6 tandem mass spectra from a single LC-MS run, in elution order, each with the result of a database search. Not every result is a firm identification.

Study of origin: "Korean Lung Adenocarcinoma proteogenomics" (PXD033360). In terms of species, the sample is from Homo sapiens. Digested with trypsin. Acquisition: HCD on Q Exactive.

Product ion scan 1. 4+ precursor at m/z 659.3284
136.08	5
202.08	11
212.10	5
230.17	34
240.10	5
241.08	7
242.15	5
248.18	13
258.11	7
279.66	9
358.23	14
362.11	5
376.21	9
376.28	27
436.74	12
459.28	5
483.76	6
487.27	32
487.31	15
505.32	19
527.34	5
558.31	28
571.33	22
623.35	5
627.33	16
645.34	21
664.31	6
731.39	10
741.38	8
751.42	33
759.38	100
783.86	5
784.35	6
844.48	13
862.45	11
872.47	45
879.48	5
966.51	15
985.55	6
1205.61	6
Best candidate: [+229.1629]-QEASNLLQESNC[+57.0215]SQYM[+15.9949]EK[+229.1629] selected as M+1, likely; [+229.1629]-QEASNLLQESN[+0.9840]C[+57.0215]SQYM[+15.9949]EK[+229.1629], unlikely
Either deamidation, or the instrument picked a heavier isotope.
Fragment assignments (top candidate):
imm(Y): 136.08
int(SN): 202.08
tag ion: 230.17
int(QE-H2O): 240.10
int(LQ): 242.15
int(QE): 258.11
b1: 358.23
int(SNC[+57.0215]): 362.11
y1: 376.28
a2: 459.28
b2: 487.27
y2-H2O: 487.31
y2: 505.32
b3: 558.31
b4-H2O: 627.33
b4: 645.34
a5: 731.39
b5-H2O: 741.38
y4-CH4SO: 751.42
b5: 759.38
a6: 844.48
b6: 872.47
y5-CH4SO: 879.48
y6-CH4SO: 966.51
b7: 985.55

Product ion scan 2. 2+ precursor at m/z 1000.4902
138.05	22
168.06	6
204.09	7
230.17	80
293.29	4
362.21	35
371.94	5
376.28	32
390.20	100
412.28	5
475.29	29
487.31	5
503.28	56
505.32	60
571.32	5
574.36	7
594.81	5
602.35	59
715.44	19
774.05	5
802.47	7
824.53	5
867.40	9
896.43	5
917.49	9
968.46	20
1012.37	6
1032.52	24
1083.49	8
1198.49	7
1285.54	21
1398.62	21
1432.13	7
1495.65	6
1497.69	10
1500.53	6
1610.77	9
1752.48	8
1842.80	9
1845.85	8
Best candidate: [+229.1629]-C[+57.0215]IVLSDDTC[+57.0215]SDEK[+229.1629], confident
Elemental formula: C76[13C]8H140N18[15N]2O31S2; Precursor mass error: +0.7 ppm; Residues the ladder does not order: C9-D11
Fragment assignments:
tag ion: 230.17
a1: 362.21
y1: 376.28
b1: 390.20
a2: 475.29
y2-H2O: 487.31
b2: 503.28
y2: 505.32
a3: 574.36
b3: 602.35
b4: 715.44
b5: 802.47
y5: 867.40
b6: 917.49
y6: 968.46
b7: 1032.52
y7: 1083.49
y8: 1198.49
y9: 1285.54
y10: 1398.62
b11: 1495.65
y11: 1497.69
y12: 1610.77

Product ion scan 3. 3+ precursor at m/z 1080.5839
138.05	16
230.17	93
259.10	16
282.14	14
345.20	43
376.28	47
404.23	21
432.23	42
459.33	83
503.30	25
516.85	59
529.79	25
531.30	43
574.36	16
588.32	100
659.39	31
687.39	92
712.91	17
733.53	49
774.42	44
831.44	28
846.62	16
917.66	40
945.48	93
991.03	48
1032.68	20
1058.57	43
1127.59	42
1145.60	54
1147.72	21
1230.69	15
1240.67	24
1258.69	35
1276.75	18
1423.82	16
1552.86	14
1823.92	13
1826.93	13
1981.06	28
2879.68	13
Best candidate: [+229.1629]-DSVGVSGNLSLPTTEEFEDDAIK[+229.1629]K[+229.1629] selected as M+1, confident
Elemental formula: C133[13C]12H235N30[15N]3O49; Residues the ladder does not order: P12-E15
Fragment assignments:
tag ion: 230.17
int(SGN): 259.10
b1: 345.20
y1: 376.28
a2: 404.23
b2: 432.23
y4^2: 459.33
a3: 503.30
y5^2: 516.85
b3: 531.30
y6^2: 574.36
b4: 588.32
a5: 659.39
b5: 687.39
y2: 733.53
b6: 774.42
b7: 831.44
y3: 846.62
y4: 917.66
b8: 945.48
y13^2: 991.03
y5: 1032.68
b9: 1058.57
b10-H2O: 1127.59
b10: 1145.60
y6: 1147.72
a11: 1230.69
b11-H2O: 1240.67
b11: 1258.69
y7: 1276.75
y8: 1423.82
y9: 1552.86
y13: 1981.06

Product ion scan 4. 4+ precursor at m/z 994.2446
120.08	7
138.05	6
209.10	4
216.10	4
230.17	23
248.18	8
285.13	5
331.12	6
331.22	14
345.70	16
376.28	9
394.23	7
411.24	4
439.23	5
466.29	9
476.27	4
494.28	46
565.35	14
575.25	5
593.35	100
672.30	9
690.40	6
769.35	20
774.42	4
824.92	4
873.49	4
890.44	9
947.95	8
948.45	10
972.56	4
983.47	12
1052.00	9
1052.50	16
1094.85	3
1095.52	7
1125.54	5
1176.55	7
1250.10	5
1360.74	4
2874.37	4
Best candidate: [+229.1629]-TYVPPPFSQDLFTFHADMC[+57.0215]QSQNEELQRK[+229.1629] selected as M+2, probable
Elemental formula: C171[13C]8H269N43[15N]2O53S2; Residues the ladder does not order: P5-T13, C19-Q20, S21-R28
Fragment assignments:
imm(F): 120.08
int(HA): 209.10
int(SQ): 216.10
tag ion: 230.17
int(FH): 285.13
int(SQD): 331.12
b1: 331.22
y1: 376.28
int(PPPF): 439.23
a2: 466.29
b2-H2O: 476.27
b2: 494.28
a3: 565.35
int(PFSQD): 575.25
b3: 593.35
int(PPFSQD): 672.30
b4: 690.40
y11^2: 824.92
y12^2: 890.44
y13^2: 947.95
y13^2+i: 948.45
y14^2: 983.47
y15^2: 1052.00
y15^2+i: 1052.50
y25^3: 1094.85
y16^2: 1125.54
y9: 1360.74

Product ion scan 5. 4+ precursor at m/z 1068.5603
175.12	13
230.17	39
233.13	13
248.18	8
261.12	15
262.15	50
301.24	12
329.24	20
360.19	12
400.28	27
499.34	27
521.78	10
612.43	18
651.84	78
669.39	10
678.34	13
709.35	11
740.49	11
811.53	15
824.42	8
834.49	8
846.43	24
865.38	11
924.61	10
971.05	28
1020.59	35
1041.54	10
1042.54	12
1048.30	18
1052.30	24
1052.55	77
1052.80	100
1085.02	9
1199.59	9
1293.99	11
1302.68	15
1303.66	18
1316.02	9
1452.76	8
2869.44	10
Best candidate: [+229.1629]-VAVLQALASTVNRDTTAVPYVFQDDPYLM[+15.9949]PASSLESR selected as M+1, likely; [+229.1629]-VAVLQALASTVNRDTTAVPYVFQDDP[+15.9949]YLMPASSLESR selected as M+1, unlikely
The doubt is over which residue is modified.
Fragment assignments (top candidate):
y1: 175.12
tag ion: 230.17
y2: 262.15
a1: 301.24
b1: 329.24
int(VPY): 360.19
b2: 400.28
b3: 499.34
b4: 612.43
y6: 678.34
b5: 740.49
b6: 811.53
b14^2: 834.49
y8: 846.43
b7: 924.61
b17^2: 971.05
b18^2: 1020.59
prec-CH4SO^4: 1052.30
prec-CH4SO^4+i: 1052.55
prec-CH4SO^4+2i: 1052.80
b25^2: 1452.76

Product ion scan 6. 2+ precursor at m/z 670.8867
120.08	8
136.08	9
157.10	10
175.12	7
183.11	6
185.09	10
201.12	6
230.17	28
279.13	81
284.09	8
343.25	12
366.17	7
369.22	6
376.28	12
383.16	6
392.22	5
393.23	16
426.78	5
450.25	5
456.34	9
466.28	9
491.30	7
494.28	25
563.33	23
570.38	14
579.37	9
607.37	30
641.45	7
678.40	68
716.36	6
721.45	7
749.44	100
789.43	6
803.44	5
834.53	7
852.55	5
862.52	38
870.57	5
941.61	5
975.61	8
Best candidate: [+229.1629]-YTIAALLSPY, confident
Elemental formula: C62[13C]4H102N11[15N]O17; Precursor mass error: -0.1 ppm; Residues the ladder does not order: P9-Y10
Fragment assignments:
imm(Y): 136.08
int(SP-CO): 157.10
int(LS-H2O): 183.11
int(SP): 185.09
int(LS): 201.12
tag ion: 230.17
y2: 279.13
y3: 366.17
b1: 393.23
b2: 494.28
a3: 579.37
b3: 607.37
b4: 678.40
a5: 721.45
b5: 749.44
a6: 834.53
b6: 862.52
b7: 975.61